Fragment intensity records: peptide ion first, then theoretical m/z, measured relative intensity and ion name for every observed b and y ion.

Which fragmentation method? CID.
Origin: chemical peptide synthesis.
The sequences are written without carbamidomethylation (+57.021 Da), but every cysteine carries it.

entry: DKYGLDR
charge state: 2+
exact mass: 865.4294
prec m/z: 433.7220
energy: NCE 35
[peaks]
175.12 / 70 y1+ | 244.13 / 140 b2+ | 290.15 / 30 y2+ | 376.21 / 520 y6++ | 403.23 / 40 y3+ | 407.19 / 170 b3+ |
460.25 / 490 y4+ | 464.21 / 10 b4+ | 577.30 / 20 b5+ | 623.31 / 1000 y5+ | 692.33 / 70 b6+

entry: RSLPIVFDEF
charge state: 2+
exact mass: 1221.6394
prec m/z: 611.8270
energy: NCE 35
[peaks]
284.18 / 11 b5++ | 295.13 / 95 y2+ | 333.72 / 74 b6++ | 357.22 / 21 b3+ | 407.25 / 21 b7++ | 410.16 / 126 y3+ |
454.28 / 53 b4+ | 464.77 / 168 b8++ | 529.29 / 1000 b9++ | 557.22 / 305 y4+ | 567.36 / 95 b5+ | 656.29 / 21 y5+ |
666.43 / 621 b6+ | 769.38 / 21 y6+ | 813.50 / 484 b7+ | 928.53 / 263 b8+ | 1057.57 / 379 b9+

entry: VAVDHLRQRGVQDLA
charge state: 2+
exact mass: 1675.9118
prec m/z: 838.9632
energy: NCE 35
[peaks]
522.27 / 10 b5+ | 538.31 / 20 b9++ | 566.82 / 10 b10++ | 602.31 / 20 y6+ | 635.35 / 20 b6+ | 646.86 / 860 y11++ |
680.38 / 50 b12++ | 704.38 / 20 y12++ | 737.90 / 1000 b13++ | 758.42 / 10 y7+ | 791.45 / 30 b7+ | 794.44 / 80 b14++ |
886.47 / 30 y8+

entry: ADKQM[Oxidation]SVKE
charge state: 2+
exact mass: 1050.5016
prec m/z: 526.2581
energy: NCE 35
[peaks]
187.07 / 14 b2+ | 276.16 / 264 y2+ | 315.17 / 56 b3+ | 339.15 / 28 b6++ | 369.18 / 28 y6++ | 375.22 / 83 y3+ |
388.68 / 28 b7++ | 433.23 / 1000 y7++ | 443.22 / 181 b4+ | 452.73 / 361 b8++ | 462.26 / 389 y4+ | 490.74 / 208 y8++ |
590.26 / 208 b5+ | 609.29 / 139 y5+ | 677.29 / 83 b6+ | 737.35 / 167 y6+ | 776.36 / 681 b7+ | 865.44 / 56 y7+ |
904.46 / 97 b8+

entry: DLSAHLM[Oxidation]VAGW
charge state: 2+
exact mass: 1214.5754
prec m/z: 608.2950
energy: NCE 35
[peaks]
205.10 / 180 y1+ | 229.12 / 20 b2+ | 262.12 / 490 y2+ | 262.63 / 30 b5++ | 333.16 / 170 y3+ | 432.22 / 200 y4+ |
442.22 / 10 b8++ | 477.74 / 50 b9++ | 494.24 / 50 y9++ | 506.25 / 80 b10++ | 524.25 / 20 b5+ | 550.78 / 10 y10++ |
579.26 / 30 y5+ | 637.33 / 30 b6+ | 692.34 / 30 y6+ | 784.37 / 320 b7+ | 829.40 / 20 y7+ | 883.43 / 480 b8+ |
900.44 / 20 y8+ | 954.47 / 1000 b9+ | 987.47 / 120 y9+ | 1011.49 / 550 b10+

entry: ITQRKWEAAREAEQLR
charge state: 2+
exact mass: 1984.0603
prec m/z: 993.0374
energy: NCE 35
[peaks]
416.26 / 132 y3+ | 499.30 / 79 b4+ | 616.34 / 184 y5+ | 627.39 / 53 b5+ | 685.37 / 53 b11++ | 743.89 / 79 y12++ |
745.38 / 132 y6+ | 785.41 / 211 b13++ | 813.47 / 53 b6+ | 821.94 / 79 y13++ | 849.44 / 132 b14++ | 885.97 / 53 y14++ |
905.98 / 658 b15++ | 936.50 / 26 y15++ | 942.52 / 447 b7+ | 972.52 / 1000 y8+ | 1043.56 / 237 y9+ | 1084.59 / 53 b9+ |
1240.69 / 237 b10+ | 1369.73 / 26 b11+ | 1440.77 / 53 b12+ | 1486.78 / 53 y12+ | 1569.81 / 105 b13+ | 1810.96 / 26 b15+

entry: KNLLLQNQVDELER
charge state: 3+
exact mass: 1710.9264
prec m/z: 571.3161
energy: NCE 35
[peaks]
175.12 / 20 y1+ | 243.15 / 40 b2+ | 304.16 / 70 y2+ | 331.16 / 20 y5++ | 356.23 / 130 b3+ | 380.70 / 70 y6++ |
412.75 / 60 b7++ | 417.25 / 90 y3+ | 444.72 / 50 y7++ | 469.31 / 250 b4+ | 476.78 / 370 b8++ | 501.75 / 150 y8++ |
526.32 / 540 b9++ | 546.29 / 120 y4+ | 565.78 / 40 y9++ | 582.40 / 220 b5+ | 583.83 / 120 b10++ | 622.32 / 220 y10++ |
648.35 / 70 b11++ | 661.32 / 1000 y5+ | 678.86 / 80 y11++ | 704.89 / 40 b12++ | 710.46 / 160 b6+ | 735.40 / 20 y12++ |
760.38 / 490 y6+ | 769.41 / 80 b13++ | 792.42 / 40 y13++ | 824.50 / 40 b7+ | 888.44 / 50 y7+ | 952.56 / 60 b8+ |
1002.49 / 50 y8+

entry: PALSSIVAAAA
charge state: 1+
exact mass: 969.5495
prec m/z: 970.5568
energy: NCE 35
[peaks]
369.21 / 60 b4+ | 456.25 / 10 b5+ | 569.33 / 60 b6+ | 668.40 / 160 b7+ | 739.43 / 180 b8+ | 810.47 / 650 b9+ |
881.51 / 1000 b10+

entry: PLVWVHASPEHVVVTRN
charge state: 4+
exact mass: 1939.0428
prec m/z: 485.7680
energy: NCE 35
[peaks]
211.14 / 80 b2+ | 310.21 / 30 b3+ | 344.21 / 20 y6++ | 366.71 / 80 b6++ | 379.87 / 20 y10+++ | 390.21 / 60 y3+ |
402.23 / 40 b7++ | 412.74 / 80 y7++ | 418.55 / 800 b11+++ | 445.75 / 20 b8++ | 449.24 / 90 y12+++ | 451.58 / 350 b12+++ |
477.26 / 30 y8++ | 489.28 / 160 y4+ | 494.27 / 20 b9++ | 496.29 / 30 b4+ | 517.62 / 20 b14+++ | 525.79 / 40 y9++ |
551.30 / 10 b15+++ | 558.80 / 130 b10++ | 569.30 / 80 y10++ | 577.31 / 1000 y15+++ | 588.35 / 490 y5+ | 595.36 / 70 b5+ |
603.34 / 30 b16+++ | 604.82 / 90 y11++ | 615.00 / 370 y16+++ | 627.32 / 310 b11++ | 673.35 / 60 y12++ | 676.86 / 30 b12++ |
687.41 / 90 y6+ | 722.89 / 30 y13++ | 815.93 / 20 y14++ | 890.49 / 20 b8+ | 1116.58 / 20 b10+

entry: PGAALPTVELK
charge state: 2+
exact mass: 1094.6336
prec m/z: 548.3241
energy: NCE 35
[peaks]
226.12 / 130 b3+ | 260.20 / 70 y2+ | 297.16 / 220 b4+ | 389.24 / 20 y3+ | 410.24 / 410 b5+ | 507.29 / 20 b6+ |
589.36 / 20 y5+ | 686.41 / 1000 y6+ | 707.41 / 20 b8+ | 799.49 / 230 y7+ | 836.45 / 120 b9+ | 870.53 / 150 y8+ |
941.57 / 110 y9+ | 949.54 / 30 b10+ | 998.59 / 130 y10+